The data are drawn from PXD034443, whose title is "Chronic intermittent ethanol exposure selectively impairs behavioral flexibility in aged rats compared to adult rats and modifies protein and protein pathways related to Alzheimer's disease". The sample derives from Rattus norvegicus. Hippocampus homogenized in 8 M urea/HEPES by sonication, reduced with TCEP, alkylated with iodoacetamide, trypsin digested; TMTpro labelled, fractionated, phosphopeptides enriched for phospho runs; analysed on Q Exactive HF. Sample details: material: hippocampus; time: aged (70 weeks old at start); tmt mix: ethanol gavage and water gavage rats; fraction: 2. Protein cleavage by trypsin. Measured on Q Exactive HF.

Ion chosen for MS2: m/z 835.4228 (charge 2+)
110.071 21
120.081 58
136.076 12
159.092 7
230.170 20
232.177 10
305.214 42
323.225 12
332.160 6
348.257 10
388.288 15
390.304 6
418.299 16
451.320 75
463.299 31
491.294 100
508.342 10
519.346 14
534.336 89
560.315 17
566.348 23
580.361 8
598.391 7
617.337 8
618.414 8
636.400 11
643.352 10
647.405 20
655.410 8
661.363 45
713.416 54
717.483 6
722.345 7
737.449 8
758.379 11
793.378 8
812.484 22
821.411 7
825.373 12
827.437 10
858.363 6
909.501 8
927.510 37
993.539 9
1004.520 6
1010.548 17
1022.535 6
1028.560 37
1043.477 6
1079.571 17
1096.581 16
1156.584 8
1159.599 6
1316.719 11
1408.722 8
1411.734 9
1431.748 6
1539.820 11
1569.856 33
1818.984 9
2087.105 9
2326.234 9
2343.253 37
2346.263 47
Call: (+304.21)-WC(+47.98)TDVFDK(+304.21)
Assignment confidence: very likely, 90%
Monoisotopic mass: 1668.8315 Da
Cleavages seen: 7 of 7
Source protein: Heat shock 70 kDa protein 12A (Hspa12a, A0A8I6A691)
Residues: 579-586
Organism: Rattus norvegicus
Observed mass: 1668.831 Da
Fragment matches: 451.320: y1, 566.348: y2, 713.416: y3, 812.484: y4, 927.510: y5, 1028.560: y6, 491.294: b1, 858.363: b4, 909.501: y5-H2O, 1010.548: y6-H2O, 463.299: a1, 120.081: immonium F, 159.092: immonium W, 305.214: tag ion